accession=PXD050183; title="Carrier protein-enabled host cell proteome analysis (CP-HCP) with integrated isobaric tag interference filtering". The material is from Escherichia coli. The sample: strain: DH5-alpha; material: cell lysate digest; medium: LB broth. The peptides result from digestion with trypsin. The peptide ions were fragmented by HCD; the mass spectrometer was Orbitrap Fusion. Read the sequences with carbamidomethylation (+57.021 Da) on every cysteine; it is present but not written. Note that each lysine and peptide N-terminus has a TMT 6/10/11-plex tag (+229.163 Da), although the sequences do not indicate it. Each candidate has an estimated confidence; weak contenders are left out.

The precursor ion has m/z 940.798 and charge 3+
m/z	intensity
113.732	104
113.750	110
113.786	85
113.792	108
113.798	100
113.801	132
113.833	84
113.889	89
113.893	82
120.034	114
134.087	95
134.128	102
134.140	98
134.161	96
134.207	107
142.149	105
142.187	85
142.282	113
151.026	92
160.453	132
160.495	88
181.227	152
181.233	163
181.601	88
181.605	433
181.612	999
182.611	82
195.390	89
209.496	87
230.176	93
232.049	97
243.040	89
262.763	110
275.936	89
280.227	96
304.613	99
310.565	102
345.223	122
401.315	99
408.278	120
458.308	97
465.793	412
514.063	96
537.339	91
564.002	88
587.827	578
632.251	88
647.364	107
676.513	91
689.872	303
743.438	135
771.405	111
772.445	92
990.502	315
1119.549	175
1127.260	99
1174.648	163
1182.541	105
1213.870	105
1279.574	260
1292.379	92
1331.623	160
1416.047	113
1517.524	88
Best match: KVEDEDFGYCESCGVEIGIR (99%)
Modifications: only the fixed ones | Chemical formula: C115[13C]8H192N28[15N]2O41S2 | Bonds covered: 10 of 19 | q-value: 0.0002 | Organism: Escherichia coli | Stretches of unproven order: K1-E3, E5-D6, F7-G8, S12-C13, G14-E16, G18-R20
Annotated peaks:
mz,ion
345.223,y3
458.308,y4
743.438,y7
990.502,y9
1119.549,y10
1279.574,y11
408.278,b3++
465.793,b4++
1174.648,b6
587.827,b6++
689.872,b8++
771.405,b9++